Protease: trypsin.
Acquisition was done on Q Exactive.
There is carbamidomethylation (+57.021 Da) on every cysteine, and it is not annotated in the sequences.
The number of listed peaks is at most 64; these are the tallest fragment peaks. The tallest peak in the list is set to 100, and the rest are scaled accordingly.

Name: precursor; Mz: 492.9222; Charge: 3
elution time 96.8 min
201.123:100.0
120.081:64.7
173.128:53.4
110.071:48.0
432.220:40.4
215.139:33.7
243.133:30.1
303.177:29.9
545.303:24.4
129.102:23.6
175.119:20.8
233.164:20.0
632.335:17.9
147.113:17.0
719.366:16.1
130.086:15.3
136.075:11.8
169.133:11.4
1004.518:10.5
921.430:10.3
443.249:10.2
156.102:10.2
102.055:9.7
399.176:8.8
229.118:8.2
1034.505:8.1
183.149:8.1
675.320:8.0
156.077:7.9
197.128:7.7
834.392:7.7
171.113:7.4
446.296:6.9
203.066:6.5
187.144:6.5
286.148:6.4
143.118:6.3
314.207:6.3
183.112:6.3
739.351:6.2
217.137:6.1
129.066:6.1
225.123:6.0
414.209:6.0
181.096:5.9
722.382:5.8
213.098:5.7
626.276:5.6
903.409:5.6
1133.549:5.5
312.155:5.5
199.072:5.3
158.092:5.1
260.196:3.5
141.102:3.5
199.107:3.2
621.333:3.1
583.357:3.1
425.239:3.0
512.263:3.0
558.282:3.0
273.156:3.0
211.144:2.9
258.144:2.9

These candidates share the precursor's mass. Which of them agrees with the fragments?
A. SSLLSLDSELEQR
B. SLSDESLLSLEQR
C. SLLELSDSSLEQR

C (SLLELSDSSLEQR).

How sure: 0.99
Annotated peaks: 102.055: imm. E; 158.092: y1-NH3; 173.128: a2; 175.119: y1; 183.112: b2-H2O; 201.123: b2; 203.066: int SD; 215.139: int LE-CO; 225.123: int LE-H2O; 243.133: int LE; 273.156: y4^2; 286.148: y2-NH3; 303.177: y2; 314.207: b3; 414.209: y3-H2O; 425.239: b4-H2O; 432.220: y3; 443.249: b4; 545.303: y4; 632.335: y5; 719.366: y6; 834.392: y7; 903.409: y8-H2O; 921.430: y8; 1034.505: y9